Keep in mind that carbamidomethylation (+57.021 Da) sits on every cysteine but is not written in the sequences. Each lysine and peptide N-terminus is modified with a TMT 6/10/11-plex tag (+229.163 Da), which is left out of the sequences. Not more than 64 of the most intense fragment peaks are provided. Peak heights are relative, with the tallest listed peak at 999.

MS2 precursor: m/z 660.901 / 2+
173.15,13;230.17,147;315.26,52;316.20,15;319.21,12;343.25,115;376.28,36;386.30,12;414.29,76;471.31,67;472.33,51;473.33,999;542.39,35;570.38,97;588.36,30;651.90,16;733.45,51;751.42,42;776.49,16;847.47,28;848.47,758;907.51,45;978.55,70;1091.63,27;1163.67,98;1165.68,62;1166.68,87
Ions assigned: 376.28 is y1; 473.33 is y2; 588.36 is y3; 751.42 is y4; 907.51 is y6; 978.55 is y7; 343.25 is b1; 414.29 is b2; 471.31 is b3; 570.38 is b4; 733.45 is b5; 848.47 is b6; 315.26 is a1; 386.30 is a2; 542.39 is a4; 651.90 is precursor-H2O++; 230.17 is intact tag
Best candidate: LAGVYDPK (prob. 99%)
Molecular formula: C56[13C]8H103N11[15N]2O16 | Monoisotopic mass: 1319.7855 Da | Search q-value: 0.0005 | Protein: malate dehydrogenase (MDH2, P93106) | Location: 169-176 | Organism: Chlamydomonas reinhardtii | Measured neutral mass: 1319.787 Da

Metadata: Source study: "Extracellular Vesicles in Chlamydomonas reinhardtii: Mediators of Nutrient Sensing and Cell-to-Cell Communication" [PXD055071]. Derived from Chlamydomonas reinhardtii. Sample details: material: extracellular vesicles from culture medium. Protein digestion was performed with trypsin. MS instrument: Orbitrap Fusion | fragmentation: HCD.